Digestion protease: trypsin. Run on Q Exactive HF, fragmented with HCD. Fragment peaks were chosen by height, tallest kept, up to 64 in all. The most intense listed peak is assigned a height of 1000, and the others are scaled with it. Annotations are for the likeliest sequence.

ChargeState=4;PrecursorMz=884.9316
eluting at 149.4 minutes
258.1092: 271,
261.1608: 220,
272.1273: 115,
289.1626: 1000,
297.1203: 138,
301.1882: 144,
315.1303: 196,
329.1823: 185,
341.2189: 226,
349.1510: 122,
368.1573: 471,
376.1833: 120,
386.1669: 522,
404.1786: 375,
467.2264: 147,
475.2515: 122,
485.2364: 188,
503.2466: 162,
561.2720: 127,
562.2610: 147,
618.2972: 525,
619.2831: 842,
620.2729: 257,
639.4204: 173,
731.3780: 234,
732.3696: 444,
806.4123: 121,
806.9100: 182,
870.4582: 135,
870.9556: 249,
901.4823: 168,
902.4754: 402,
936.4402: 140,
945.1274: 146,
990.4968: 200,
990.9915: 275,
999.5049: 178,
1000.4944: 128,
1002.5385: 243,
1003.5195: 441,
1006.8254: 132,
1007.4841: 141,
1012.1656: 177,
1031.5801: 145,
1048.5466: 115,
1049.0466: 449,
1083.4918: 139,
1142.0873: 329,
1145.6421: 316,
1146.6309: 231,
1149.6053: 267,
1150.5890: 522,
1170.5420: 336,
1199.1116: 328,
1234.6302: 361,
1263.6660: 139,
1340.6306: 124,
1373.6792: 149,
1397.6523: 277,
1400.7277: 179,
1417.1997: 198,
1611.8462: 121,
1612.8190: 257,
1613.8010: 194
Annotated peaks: y2 +NR (289.1626) | y5 +GTN(deam) (562.2610) | y6 +G (619.2831) | y7 +I (732.3696) | y9 +GL (902.4754) | y10 +T (1003.5195) | y11 +F (1150.5890) | y12 +L (1263.6660) | y13 +H (1400.7277) | y15 +PD (1612.8190) | y15(2+) (806.9100) | y16(2+) +K (870.9556) | y18(2+) +Q(deam)Q (999.5049) | y19(2+) +V (1049.0466) | y20(2+) +W (1142.0873) | y21(2+) +N (1199.1116) | y22(2+) +A (1234.6302) | y27(3+) (1012.1656) | b5 (404.1786) | b6 +V (503.2466) | y18-H2O(2+) (990.4968) | y18-NH3(2+) (990.9915) | b3-H2O (258.1092) | b4-H2O (315.1303) | b5-H2O (386.1669) | b6-H2O (485.2364) | a5 (376.1833) | a6 (475.2515) | int(LF) (261.1608) | int(TGAV) (329.1823) | int(GLIG) (341.2189) | int(NYA) (349.1510)
Best candidate: SSTGAVTTSNYANWVQ(deam)QKPDHLFTGLIGGTN(deam)NR (prob. 50%); alternatively SSTGAVTTSNYANWVQQ(deam)KPDHLFTGLIGGTN(deam)NR (prob. 45%)
Too few site-determining ions to place the modification firmly.